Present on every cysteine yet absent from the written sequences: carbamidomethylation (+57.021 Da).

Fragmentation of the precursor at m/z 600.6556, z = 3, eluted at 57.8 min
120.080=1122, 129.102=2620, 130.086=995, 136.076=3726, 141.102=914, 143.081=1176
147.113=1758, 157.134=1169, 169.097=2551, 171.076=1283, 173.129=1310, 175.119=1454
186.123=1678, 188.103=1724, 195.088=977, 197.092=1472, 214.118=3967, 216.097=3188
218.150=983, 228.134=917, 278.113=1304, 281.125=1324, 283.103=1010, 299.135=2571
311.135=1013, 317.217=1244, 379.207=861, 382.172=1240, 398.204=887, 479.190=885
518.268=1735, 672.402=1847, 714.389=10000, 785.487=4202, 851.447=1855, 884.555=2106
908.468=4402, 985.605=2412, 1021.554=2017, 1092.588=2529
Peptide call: VNVN(-nh3)GGAIALGHPVGASGAR
ID confidence: 0.35
Measured neutral mass: 1798.945 Da
Annotated peaks:
120.080=1122 ?, 129.102=2620 ?, 130.086=995 ?, 136.076=3726 ?, 141.102=914 ?, 143.081=1176 ?
147.113=1758 ?, 157.134=1169 ?, 169.097=2551 ?, 171.076=1283 ?, 173.129=1310 ?, 175.119=1454 y(1)
186.123=1678 a(2), 188.103=1724 ?, 195.088=977 ?, 197.092=1472 b(2)-NH3, 214.118=3967 b(2), 216.097=3188 int. GAS
218.150=983 ?, 228.134=917 int. VGA, 278.113=1304 ?, 281.125=1324 ?, 283.103=1010 int. N(-nh3)GGA, 299.135=2571 ?
311.135=1013 int. NVN(-nh3), 317.217=1244 ?, 379.207=861 int. ALGH, 382.172=1240 ?, 398.204=887 ?, 479.190=885 ?
518.268=1735 y(6), 672.402=1847 ?, 714.389=10000 y(8), 785.487=4202 ?, 851.447=1855 y(9), 884.555=2106 ?
908.468=4402 y(10), 985.605=2412 ?, 1021.554=2017 y(11), 1092.588=2529 y(12)

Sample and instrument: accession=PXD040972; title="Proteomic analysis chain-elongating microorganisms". A chain-elongating enrichment culture dominated by Clostridium kluyveri was grown in batch bioreactors with ethanol as the only substrate (or with added acetate or butyrate) to test whether the catabolic stoichiometry shifts, for example to direct ethanol-to-hexanoate conversion. Whole-cell shotgun proteomics compared biomass from the inoculum with samples taken at the start of later metabolic phases of the ethanol-only batch, each injected in technical replicate. Recorded for this sample: organism: Clostridium kluyveri-dominated enrichment culture; material: cell pellet; medium: mineral medium. The protease here was trypsin. Mass spectrometer: Q Exactive. Fragmentation method: HCD.